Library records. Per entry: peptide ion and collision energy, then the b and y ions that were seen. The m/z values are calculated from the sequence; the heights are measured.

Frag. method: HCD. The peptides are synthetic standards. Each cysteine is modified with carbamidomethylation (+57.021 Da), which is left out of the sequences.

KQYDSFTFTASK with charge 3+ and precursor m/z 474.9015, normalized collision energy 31
147.113 435 (y(1))
234.145 576 (y(2))
257.161 59 (b(2))
277.153 71 (y(5)(2+))
305.182 458 (y(3))
311.645 71 (b(5)(2+))
401.211 35 (y(7)(2+))
406.230 999 (y(4))
420.224 129 (b(3))
535.251 223 (b(4))
553.298 928 (y(5))
622.283 658 (b(5))
654.346 905 (y(6))
769.352 341 (b(6))
801.414 47 (y(7))
870.399 106 (b(7))

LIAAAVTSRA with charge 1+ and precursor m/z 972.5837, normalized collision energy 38
227.175 836 (b(2))
246.156 133 (y(2))
298.213 999 (b(3))
333.188 133 (y(3))
369.250 805 (b(4))
434.236 133 (y(4))
440.287 683 (b(5))
533.304 82 (y(5))
539.355 173 (b(6))
604.341 71 (y(6))
675.378 71 (y(7))
746.416 51 (y(8))
883.536 204 (b(9))

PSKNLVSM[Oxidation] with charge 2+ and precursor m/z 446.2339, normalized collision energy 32
166.053 999 (y(1))
185.092 140 (b(2))
253.085 699 (y(2))
313.187 100 (b(3))
352.154 30 (y(3))
427.230 110 (b(4))
540.314 130 (b(5))
639.382 150 (b(6))
726.414 40 (b(7))
794.408 120 (y(7))

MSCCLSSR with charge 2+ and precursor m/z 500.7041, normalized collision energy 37
175.119 480 (y(1))
219.080 150 (b(2))
262.151 170 (y(2))
349.183 390 (y(3))
391.668 60 (y(6)(2+))
462.267 589 (y(4))
622.298 719 (y(5))
782.328 759 (y(6))
869.360 999 (y(7))

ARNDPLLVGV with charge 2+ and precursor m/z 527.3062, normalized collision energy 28
118.086 70 (y(1))
175.108 320 (y(2))
274.176 190 (y(3))
277.638 20 (b(5)(2+))
334.180 80 (b(6)(2+))
387.260 20 (y(4))
390.722 220 (b(7)(2+))
440.256 90 (b(8)(2+))
457.215 140 (b(4))
468.767 30 (b(9)(2+))
554.268 40 (b(5))
667.352 440 (b(6))
780.436 999 (b(7))
879.505 360 (b(8))
936.526 120 (b(9))